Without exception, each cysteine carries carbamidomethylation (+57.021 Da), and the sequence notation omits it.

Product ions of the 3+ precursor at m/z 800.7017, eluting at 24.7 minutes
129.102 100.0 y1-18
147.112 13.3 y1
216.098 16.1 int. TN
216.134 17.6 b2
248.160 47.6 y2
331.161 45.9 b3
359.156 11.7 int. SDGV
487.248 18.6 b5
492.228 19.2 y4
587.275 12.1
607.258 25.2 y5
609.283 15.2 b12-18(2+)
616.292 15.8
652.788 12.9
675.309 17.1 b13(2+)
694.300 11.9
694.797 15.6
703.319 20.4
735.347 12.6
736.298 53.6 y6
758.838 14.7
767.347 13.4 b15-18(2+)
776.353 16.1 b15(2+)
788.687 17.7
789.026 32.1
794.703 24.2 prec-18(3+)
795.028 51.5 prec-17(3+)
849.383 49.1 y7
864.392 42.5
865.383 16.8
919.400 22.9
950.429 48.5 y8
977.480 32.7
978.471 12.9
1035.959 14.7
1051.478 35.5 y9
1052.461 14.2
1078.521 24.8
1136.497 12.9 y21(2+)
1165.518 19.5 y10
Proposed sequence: KSDGVKESSESTNTTIEDEDTK
Conf.: confident
Lower-ranked matches: none
Modified residues: none | Calculated monoisotopic mass: 2399.0824 Da | Cleavages seen: 13 of 21 | Precursor neutral mass: 2399.083 Da | Order not fixed by the main ion series: G4-V5, K6-T12, E19-D20

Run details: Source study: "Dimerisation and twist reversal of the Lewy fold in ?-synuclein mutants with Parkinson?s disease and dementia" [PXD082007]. Biological source: Homo sapiens. The sample: material: brain; extract: sarkosyl-insoluble fraction; method: label-free LC-MS/MS, Q Exactive Plus. Digestion enzyme: trypsin. Fragmented by HCD.